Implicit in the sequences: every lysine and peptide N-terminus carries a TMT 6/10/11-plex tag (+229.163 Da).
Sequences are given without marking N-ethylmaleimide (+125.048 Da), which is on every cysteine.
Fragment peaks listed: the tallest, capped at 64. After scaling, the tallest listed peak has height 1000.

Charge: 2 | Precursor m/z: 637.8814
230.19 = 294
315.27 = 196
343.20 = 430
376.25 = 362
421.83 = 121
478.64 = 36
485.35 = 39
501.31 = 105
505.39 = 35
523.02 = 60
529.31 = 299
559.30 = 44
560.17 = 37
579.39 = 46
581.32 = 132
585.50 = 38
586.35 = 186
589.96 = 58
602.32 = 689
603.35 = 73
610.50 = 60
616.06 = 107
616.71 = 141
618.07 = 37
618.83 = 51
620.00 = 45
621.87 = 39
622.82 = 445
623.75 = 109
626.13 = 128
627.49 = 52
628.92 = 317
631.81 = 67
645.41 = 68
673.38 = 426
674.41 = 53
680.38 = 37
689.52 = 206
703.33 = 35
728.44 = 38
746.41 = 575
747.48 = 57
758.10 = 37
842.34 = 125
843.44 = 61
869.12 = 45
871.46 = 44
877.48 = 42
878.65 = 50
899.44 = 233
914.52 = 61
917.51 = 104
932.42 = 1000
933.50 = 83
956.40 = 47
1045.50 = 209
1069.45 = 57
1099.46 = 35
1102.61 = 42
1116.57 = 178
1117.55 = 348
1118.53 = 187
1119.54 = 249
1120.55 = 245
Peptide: LWGSPEK
Assignment confidence: 99%
Error: +3.6 ppm
Matched intensity: 56%
Bonds covered: 6 of 6
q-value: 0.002
Protein: Acetyl-CoA carboxylase 2 (Acacb, E9Q4Z2)
Position in protein: 1721-1727
Protein's organism: Mus musculus
Neutral mass: 1273.748 Da
Stretches of unproven order: none
Identified fragments: 315.27 a1+ | 343.20 b1+ | 376.25 y1+ | 501.31 a2+ | 505.39 y2+ | 529.31 b2+ | 586.35 b3+ | 602.32 y3+ | 603.35 y3+ isotope | 628.92 p-H2O++ | 645.41 a4+ | 673.38 b4+ | 674.41 b4+ isotope | 689.52 y4+ | 728.44 y5-H2O+ | 746.41 y5+ | 747.48 y5+ isotope | 871.46 a6+ | 899.44 b6+ | 914.52 y6-H2O+ | 932.42 y6+ | 933.50 y6+ isotope

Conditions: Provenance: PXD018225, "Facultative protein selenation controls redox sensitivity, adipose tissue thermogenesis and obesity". Species of origin: Mus musculus. Proteins were digested with trypsin. Instrument: LTQ Orbitrap Velos; fragmentation: CID. Low-resolution MS/MS; allow 0.5 m/z on fragment masses.